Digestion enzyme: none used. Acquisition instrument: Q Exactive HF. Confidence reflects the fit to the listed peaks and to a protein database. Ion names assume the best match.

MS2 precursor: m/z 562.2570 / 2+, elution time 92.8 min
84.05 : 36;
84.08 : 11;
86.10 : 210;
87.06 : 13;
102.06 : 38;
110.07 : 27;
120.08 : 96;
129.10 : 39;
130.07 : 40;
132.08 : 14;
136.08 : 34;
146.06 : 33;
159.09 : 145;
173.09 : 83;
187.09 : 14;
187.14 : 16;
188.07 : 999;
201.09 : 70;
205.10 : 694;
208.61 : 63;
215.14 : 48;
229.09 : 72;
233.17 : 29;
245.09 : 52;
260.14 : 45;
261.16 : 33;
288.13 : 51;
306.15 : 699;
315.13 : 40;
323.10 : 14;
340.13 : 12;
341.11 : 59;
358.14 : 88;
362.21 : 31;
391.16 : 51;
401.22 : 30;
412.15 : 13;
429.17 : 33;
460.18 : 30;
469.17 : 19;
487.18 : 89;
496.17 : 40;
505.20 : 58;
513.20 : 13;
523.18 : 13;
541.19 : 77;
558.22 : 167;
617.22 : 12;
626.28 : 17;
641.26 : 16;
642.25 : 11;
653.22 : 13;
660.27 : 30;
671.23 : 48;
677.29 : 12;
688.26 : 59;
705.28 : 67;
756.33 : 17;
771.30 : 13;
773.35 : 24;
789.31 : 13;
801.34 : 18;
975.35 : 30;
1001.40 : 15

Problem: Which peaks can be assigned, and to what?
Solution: 205.10 y1 +W; 306.15 y2 +T; 201.09 b2 +AE; 315.13 b3 +N; 429.17 b4 +N; 558.22 b5 +E; 705.28 b6 +F; 187.09 y1-H2O; 288.13 y2-H2O; 401.22 y3-H2O; 412.15 b4-NH3; 541.19 b5-NH3; 688.26 b6-NH3; 801.34 b7-NH3; 173.09 a2; 677.29 a6; 187.14 internal IT-CO; 215.14 internal IT; 229.09 internal NN; 233.17 internal FI-CO; 261.16 internal FI; 340.13 internal ENN-H2O; 358.14 internal ENN; 362.21 internal FIT; 391.16 internal NEF; 487.18 internal ENNE; 505.20 internal NNEF; 84.05 E-H2O immonium; 86.10 L/I immonium; 87.06 N immonium; 102.06 E immonium; 120.08 F immonium; 159.09 W immonium

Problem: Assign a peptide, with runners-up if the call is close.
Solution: AENNEFITW
Confidence: confident

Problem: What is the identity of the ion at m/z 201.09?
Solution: The ion b2 accounts for m/z 201.09: the first 2 residues (AE), charge 1+.

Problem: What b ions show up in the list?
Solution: b2, b3, b4, b5 and b6.